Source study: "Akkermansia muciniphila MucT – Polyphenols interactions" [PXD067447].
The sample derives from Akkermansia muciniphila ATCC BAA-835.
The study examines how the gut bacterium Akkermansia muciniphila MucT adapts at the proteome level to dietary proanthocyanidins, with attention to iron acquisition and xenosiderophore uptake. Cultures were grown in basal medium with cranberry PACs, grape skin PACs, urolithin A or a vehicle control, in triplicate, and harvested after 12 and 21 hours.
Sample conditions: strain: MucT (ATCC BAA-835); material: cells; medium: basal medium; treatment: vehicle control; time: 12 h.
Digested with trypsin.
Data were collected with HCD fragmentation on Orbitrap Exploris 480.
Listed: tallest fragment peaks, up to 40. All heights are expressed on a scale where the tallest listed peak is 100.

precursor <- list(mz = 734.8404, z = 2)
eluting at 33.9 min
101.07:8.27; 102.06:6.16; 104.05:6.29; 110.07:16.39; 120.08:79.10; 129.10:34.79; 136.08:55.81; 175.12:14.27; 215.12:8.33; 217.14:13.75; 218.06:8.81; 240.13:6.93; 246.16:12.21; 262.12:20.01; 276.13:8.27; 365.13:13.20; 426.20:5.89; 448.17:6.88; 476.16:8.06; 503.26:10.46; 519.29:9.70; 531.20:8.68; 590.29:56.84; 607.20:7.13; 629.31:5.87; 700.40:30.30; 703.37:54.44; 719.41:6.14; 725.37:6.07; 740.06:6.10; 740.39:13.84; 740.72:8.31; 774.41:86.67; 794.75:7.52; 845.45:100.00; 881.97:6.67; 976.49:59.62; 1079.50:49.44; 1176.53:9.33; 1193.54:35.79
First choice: GAFNCMAALSQEAR [very high]
Modifications: none
Calculated monoisotopic mass: 1467.6599 Da
Error: +4.3 ppm
Bonds covered: 10 of 13
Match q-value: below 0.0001
Source protein: threonine ammonia-lyase (Amuc_0585, B2UPE5)
Residues: 76-89
Protein's organism: Akkermansia muciniphila
Order taken from the database: G1-F3, Q11-E12
Fragment ions:
  101.07 a2
  102.06 imm(E)
  104.05 imm(M)
  120.08 imm(F)
  175.12 y1
  218.06 internal-NC
  246.16 y2
  262.12 internal-FN
  276.13 b3
  365.13 internal-FNC
  476.16 b5-NH3
  503.26 y4
  590.29 y5
  607.20 b6-NH3
  703.37 y6
  774.41 y7
  845.45 y8
  976.49 y9
  1079.50 y10
  1193.54 y11